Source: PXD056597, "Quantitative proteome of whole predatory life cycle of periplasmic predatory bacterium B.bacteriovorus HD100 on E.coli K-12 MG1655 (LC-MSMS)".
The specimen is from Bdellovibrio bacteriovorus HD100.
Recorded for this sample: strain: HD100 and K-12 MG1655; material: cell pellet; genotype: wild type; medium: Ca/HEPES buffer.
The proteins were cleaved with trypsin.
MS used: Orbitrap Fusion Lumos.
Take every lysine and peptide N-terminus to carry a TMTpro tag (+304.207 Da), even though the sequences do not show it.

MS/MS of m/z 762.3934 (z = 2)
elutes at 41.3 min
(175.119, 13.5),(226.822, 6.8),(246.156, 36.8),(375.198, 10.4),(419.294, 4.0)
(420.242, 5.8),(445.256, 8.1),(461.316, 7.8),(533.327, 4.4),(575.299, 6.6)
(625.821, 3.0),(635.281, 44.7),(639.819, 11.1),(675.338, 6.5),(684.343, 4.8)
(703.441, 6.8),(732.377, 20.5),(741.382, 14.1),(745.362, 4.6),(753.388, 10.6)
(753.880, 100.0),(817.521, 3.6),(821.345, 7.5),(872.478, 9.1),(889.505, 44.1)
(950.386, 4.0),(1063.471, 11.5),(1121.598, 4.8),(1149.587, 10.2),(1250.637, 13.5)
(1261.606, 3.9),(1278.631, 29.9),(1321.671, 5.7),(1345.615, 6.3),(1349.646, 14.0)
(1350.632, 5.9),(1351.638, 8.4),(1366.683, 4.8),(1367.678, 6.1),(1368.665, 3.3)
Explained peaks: y1 175.119, y2 246.156, y3 375.198, y5 635.281, y7 821.345, y8 950.386, y9 1063.471, b1 461.316, b3 703.441, b5 889.505, b5²⁺ 445.256, b7 1149.587, b7²⁺ 575.299, b8 1278.631, b8²⁺ 639.819, b9²⁺ 675.338, b5-NH3 872.478, b8-NH3 1261.606, a7 1121.598, a8 1250.637, precursor-H2O²⁺ 753.388, precursor-NH3²⁺ 753.880
Call: RIEADMEEAR
Confidence in the match: 99%
Formula: C56[13C]7H107N17[15N]2O22S; Calculated mass: 1522.7734 Da; Error: -0.8 ppm; Source protein: Disulfide interchange protein (Bd0789, Q6MPQ8); Order not shown by the fragments: A4-D5, M6-E7